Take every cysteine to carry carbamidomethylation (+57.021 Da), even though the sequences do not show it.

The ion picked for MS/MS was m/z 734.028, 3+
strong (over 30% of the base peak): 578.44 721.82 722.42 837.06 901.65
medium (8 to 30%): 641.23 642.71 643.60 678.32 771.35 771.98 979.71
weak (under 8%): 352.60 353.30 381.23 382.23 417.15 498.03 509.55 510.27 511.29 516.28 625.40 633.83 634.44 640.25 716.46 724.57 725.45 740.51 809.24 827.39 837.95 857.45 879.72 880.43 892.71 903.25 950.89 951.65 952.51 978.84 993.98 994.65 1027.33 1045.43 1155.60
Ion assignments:
m/z 1155.60: y10
m/z 578.44: y10(2+)
m/z 642.71: y11(2+)
m/z 678.32: y12(2+)
m/z 721.82: y13(2+)
m/z 771.35: y14(2+)
m/z 837.06: y15(2+)
m/z 901.65: y16(2+)
m/z 950.89: y17(2+)
m/z 979.71: y18(2+)
m/z 633.83: y11-H2O(2+)
m/z 381.23: b4-H2O
m/z 510.27: b5-H2O
m/z 641.23: b6-H2O
m/z 740.51: b7-H2O
m/z 382.23: b4-H2O iso1
m/z 511.29: b5-H2O iso1
Sequence: ELGVEMVSAEPPAKDEELEK [0.99]
Mods: none; Theoretical neutral mass: 2199.0617 Da; From protein: Polyribonucleotide nucleotidyltransferase (pnp, B1XJU0); Residues: 223-242; Observed mass: 2199.062 Da; Stretches of unproven order: E1-L2, P11-K20

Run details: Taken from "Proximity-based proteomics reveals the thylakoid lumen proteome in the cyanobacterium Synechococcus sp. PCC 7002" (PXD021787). Species listed for the study: Synechococcus sp. and Picosynechococcus sp. PCC 7002. In vivo biotin-phenol/H2O2 labelling, bead-beating lysis in RIPA buffer, streptavidin bead enrichment, on-bead trypsin digestion, STAGE-tip desalting; nanoLC on BEH C18 with a 160 min gradient, Q Exactive HF-X top-12 DDA; MaxQuant LFQ. Sample details: strain: PCC 7002; material: cells; medium: A+ medium, 37 °C, continuous light; treatment: biotin-phenol 2.5 mM 30 min then H2O2 10 mM 1 min (APEX2 labelling); extract: streptavidin enrichment of biotinylated proteins, on-bead trypsin digest. The peptides come from proteins digested with trypsin. The measurements were made on Q Exactive HF-X. MS2 resolution: low (0.5 m/z tolerance).